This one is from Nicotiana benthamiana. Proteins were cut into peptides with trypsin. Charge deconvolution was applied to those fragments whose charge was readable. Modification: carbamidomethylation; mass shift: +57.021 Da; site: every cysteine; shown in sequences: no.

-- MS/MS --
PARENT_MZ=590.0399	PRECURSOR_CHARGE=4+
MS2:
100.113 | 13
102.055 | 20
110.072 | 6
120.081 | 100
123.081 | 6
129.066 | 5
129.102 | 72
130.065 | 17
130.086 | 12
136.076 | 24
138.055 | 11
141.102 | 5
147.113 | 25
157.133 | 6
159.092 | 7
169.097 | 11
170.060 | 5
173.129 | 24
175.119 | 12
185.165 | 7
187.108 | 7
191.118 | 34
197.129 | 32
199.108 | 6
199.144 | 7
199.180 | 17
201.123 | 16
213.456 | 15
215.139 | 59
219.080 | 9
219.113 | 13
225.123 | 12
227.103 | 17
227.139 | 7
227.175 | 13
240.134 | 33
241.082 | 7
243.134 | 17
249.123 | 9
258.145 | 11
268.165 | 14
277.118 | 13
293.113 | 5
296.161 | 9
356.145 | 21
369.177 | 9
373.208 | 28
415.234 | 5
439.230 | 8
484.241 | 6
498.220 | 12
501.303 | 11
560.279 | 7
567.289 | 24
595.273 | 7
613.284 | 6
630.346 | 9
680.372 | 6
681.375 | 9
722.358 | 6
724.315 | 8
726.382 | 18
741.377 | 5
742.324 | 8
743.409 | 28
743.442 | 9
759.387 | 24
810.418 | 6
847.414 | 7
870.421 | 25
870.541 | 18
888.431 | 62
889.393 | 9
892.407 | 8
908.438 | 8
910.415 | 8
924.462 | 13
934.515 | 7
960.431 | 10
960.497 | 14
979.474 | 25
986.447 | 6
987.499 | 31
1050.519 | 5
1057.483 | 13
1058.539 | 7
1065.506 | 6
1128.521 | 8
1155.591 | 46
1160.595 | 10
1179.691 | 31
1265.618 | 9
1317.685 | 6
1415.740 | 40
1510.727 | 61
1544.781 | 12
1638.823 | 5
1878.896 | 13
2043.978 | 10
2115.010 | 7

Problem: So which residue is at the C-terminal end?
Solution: It is lysine (K).

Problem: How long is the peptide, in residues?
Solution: A total of 20 residues.

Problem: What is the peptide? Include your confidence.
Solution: ELAFEEKPEEPAVEEEKPEK 0.99

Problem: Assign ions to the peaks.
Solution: 147.113 [y1]; 373.208 [y3]; 187.108 [y3++]; 501.303 [y4]; 630.346 [y5]; 759.387 [y6]; 888.431 [y7]; 987.499 [y8]; 1058.539 [y9]; 1155.591 [y10]; 1510.727 [y13]; 1638.823 [y14]; 2043.978 [y17]; 2115.010 [y18]; 243.134 [b2]; 847.414 [b7]; 129.102 [y1-H2O]; 130.086 [y1-NH3]; 258.145 [y2-H2O]; 741.377 [y6-H2O]; 870.421 [y7-H2O]; 1878.896 [y16-H2O]; 225.123 [b2-H2O]; 296.161 [b3-H2O]; 102.055 [a1]; 215.139 [a2]; 268.165 [int PAV]; 356.145 [int PEE]; 484.241 [int EEKP]; 120.081 [imm(F)]

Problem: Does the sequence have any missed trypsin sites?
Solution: The peptide contains none.

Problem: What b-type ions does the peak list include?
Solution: b2 and b7.

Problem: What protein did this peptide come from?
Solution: Titin (LOC104218754, A0A1U7VRP7, Nicotiana sylvestris), residues 1051 to 1070; it is shared, with other genes numbering 2.

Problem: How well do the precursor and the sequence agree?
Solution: The theoretical m/z is 590.0403, which gives an error of -0.7 ppm.